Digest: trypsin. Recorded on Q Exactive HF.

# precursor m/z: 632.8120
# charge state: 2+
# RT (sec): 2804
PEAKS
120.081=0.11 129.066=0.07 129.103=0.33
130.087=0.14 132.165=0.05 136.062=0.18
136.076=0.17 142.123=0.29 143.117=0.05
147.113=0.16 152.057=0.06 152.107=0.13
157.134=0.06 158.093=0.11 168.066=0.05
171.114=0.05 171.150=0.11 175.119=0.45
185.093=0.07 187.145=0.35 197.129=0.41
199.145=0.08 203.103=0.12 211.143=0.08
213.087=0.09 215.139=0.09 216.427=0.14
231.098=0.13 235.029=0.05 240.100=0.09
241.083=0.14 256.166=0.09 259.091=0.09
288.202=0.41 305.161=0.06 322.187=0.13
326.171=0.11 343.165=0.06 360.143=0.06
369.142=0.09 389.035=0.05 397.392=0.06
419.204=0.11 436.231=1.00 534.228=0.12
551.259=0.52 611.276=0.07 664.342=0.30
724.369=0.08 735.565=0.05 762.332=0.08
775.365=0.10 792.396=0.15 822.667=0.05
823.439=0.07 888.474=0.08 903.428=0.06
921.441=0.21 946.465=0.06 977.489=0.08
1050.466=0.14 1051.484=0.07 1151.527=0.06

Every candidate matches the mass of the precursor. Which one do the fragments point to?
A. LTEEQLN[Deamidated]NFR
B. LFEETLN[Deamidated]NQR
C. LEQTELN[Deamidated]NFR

Best fit: A
How many b and y ions does each candidate match? 9 for A, 2 for B and 6 for C.

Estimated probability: 0.95
Fragment matches: {"y1": 175.119, "y2": 322.187, "y3": 436.231, "y4": 551.259, "y5": 664.342, "y6": 792.396, "y7": 921.441, "y9": 1151.527, "b2": 215.139, "y1-NH3": 158.093, "y2-NH3": 305.161, "y3-NH3": 419.204, "y4-NH3": 534.228, "y6-NH3": 775.365, "y7-H2O": 903.428, "b2-H2O": 197.129, "b3-H2O": 326.171, "a2": 187.145, "internal-TE-CO": 203.103, "internal-TE-H2O": 213.087, "internal-TE": 231.098, "internal-EE-H2O": 241.083, "internal-EE": 259.091, "internal-TEE": 360.143, "imm. F": 120.081}